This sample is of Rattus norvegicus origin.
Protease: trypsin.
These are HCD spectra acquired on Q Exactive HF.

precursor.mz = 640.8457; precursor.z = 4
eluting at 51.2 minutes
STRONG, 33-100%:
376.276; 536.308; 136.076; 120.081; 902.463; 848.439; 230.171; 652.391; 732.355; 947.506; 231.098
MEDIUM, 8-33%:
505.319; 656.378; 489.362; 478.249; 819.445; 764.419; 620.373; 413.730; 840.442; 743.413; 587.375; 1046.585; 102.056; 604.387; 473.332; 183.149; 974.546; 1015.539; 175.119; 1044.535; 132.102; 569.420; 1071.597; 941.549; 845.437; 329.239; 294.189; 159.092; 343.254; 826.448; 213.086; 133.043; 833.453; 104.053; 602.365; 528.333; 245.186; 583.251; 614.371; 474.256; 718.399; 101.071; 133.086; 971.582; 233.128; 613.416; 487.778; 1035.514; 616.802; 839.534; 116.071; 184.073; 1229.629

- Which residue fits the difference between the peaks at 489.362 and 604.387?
  Peak-to-peak difference 115.025; matches aspartate (D), residue mass 115.027.

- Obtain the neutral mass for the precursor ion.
  2559.354 Da, calculated as (m/z − 1.00728) × 4.

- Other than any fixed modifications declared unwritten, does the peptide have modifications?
  Yes: a TMT 6/10/11-plex tag on the N-terminus, carbamidomethylation on C3, carbamidomethylation on C15 and a TMT 6/10/11-plex tag on K18.

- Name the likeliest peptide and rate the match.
  [TMT6plex]-NLC[Carbamidomethyl]DLGIVDPYPPLC[Carbamidomethyl]DIK[TMT6plex] (prob. 98%)

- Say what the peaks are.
  376.276: y1
489.362: y2
245.186: y2++
604.387: y3
764.419: y4
974.546: y6
487.778: y6++
1071.597: y7
536.308: y7++
732.355: b4
845.437: b5
902.463: b6
1015.539: b7
1229.629: b9
294.189: y3-NH3++
583.251: PPLC[Carbamidomethyl]D internal
133.043: imm C(cam)
136.076: imm Y
230.171: tag ion

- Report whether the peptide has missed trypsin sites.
  None.

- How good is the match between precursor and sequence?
  The theoretical value, m/z 640.8443, yields a relative error of +2.1 ppm.

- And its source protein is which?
  Methionine aminopeptidase 2 (Metap2, P38062), residues 434 to 451; the same sequence is also encoded elsewhere (other genes: 1).